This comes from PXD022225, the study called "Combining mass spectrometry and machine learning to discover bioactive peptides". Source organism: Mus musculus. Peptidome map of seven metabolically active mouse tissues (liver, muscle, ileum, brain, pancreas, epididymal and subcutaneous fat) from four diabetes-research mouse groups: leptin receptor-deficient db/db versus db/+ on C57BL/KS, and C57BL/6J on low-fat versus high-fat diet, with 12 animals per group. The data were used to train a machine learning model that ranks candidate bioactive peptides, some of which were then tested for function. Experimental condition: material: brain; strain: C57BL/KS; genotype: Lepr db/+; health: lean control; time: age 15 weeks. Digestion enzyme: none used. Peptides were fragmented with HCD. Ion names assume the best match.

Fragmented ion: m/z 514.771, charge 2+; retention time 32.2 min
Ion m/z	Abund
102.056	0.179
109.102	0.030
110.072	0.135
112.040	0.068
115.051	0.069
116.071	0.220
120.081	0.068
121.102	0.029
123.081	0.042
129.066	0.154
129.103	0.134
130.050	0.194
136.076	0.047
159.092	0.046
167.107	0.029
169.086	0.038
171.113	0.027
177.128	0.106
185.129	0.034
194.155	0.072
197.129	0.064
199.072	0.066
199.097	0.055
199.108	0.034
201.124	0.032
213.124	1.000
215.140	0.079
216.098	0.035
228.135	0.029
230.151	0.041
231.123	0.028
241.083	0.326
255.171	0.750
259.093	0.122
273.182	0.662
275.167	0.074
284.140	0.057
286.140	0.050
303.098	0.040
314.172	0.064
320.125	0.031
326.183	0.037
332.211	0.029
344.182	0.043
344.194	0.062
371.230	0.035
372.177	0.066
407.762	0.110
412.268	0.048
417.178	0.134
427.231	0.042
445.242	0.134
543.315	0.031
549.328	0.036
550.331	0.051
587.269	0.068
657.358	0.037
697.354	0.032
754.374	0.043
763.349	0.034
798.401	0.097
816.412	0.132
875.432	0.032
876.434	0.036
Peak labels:
- 116.071: y1 +P
- 213.124: y2 +P
- 314.172: y3 +T
- 543.315: y5 +TK
- 657.358: y6 +N
- 130.050: b1 +(ac)-S
- 259.093: b2 +E
- 372.177: b3 +L
- 587.269: b5 +NT
- 816.412: b7 +KT
- 241.083: b2-H2O
- 697.354: b6-H2O
- 798.401: b7-H2O
- 102.056: a1
- 344.182: a3
- 326.183: internal NTK-H2O
- 344.194: internal NTK
- 445.242: internal NTKT
Top hit: (ac)-SELNTKTPP [0.99]
Molecular formula: C44H73N11O17
Calculated mass: 1027.5186 Da
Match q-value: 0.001
Protein's organism: Mus musculus
Measured neutral mass: 1027.527 Da
Residues whose order the peaks leave open: none